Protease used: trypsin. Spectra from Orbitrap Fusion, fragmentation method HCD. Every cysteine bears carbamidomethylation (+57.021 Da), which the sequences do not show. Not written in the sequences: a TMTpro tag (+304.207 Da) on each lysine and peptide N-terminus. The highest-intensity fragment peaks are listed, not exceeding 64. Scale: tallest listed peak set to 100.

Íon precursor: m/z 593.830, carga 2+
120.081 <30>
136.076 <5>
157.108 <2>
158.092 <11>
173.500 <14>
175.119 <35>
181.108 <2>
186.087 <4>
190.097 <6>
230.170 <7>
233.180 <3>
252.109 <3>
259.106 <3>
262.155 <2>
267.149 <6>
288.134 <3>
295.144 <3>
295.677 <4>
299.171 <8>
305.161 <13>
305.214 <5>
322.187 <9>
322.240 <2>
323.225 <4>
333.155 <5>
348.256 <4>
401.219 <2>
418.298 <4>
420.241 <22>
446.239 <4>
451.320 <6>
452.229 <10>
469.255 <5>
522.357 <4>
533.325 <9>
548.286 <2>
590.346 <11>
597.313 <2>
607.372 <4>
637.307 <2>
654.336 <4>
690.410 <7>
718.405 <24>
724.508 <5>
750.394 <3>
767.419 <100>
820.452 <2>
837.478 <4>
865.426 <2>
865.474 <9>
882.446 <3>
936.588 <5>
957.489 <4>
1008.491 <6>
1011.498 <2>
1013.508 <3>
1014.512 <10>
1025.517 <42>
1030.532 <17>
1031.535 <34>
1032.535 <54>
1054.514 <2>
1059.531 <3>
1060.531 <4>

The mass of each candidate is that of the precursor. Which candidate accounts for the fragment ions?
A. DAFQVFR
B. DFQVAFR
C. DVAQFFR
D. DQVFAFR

C: DVAQFFR. Matches among the b and y ions: 5 for A, 5 for B, 9 for C and 5 for D.

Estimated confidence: 0.90
Explained peaks:
767.419  y6
175.119  y1
120.081  imm F
718.405  b4
420.241  b1
305.161  y2-NH3
590.346  b3
158.092  y1-NH3
452.229  y3-NH3
322.187  y2
865.474  b5
299.171  int. VAQ
690.410  a4
267.149  int. FF-CO
305.214  whole tag
469.255  y3
837.478  a5
446.239  int. VAQF
750.394  y6-NH3
295.144  int. FF
157.108  y1-H2O
597.313  y4